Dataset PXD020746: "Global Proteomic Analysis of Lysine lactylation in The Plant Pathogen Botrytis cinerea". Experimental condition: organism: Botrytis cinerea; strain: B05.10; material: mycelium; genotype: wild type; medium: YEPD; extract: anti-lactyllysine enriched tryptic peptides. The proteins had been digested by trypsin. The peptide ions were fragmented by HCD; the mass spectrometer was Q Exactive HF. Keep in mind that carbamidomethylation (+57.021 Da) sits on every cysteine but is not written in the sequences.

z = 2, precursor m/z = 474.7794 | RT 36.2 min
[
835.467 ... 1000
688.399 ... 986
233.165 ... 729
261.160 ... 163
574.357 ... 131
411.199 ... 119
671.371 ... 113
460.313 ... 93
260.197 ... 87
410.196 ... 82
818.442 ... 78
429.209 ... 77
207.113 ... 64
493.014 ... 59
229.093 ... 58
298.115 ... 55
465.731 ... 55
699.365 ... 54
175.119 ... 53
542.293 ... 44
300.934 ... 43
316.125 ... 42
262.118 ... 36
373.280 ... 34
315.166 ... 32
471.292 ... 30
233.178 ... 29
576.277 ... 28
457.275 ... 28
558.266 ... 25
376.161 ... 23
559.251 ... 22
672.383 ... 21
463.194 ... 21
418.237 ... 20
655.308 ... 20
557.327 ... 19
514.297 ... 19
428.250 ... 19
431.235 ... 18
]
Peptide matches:
#1 IFNNSLLK (almost certain)
Chemical formula: C44H73N11O12; Theoretical neutral mass: 947.5440 Da; Precursor neutral mass: 947.544 Da; Stretches of unproven order: L7-K8
Annotation:
y2 260.197
y3 373.280
y4 460.313
y5 574.357
y6 688.399
y7 835.467
y7²⁺ 418.237
b2 261.160
b5 576.277
y5-NH3 557.327
y6-NH3 671.371
y7-NH3 818.442
b5-H2O 558.266
b5-NH3 559.251
a2 233.165
internal NN 229.093
internal FN 262.118
internal NNS-H2O 298.115
internal NSL 315.166
internal NNS 316.125
internal FNN 376.161
internal NSLL 428.250
internal NNSL 429.209
internal FNNS 463.194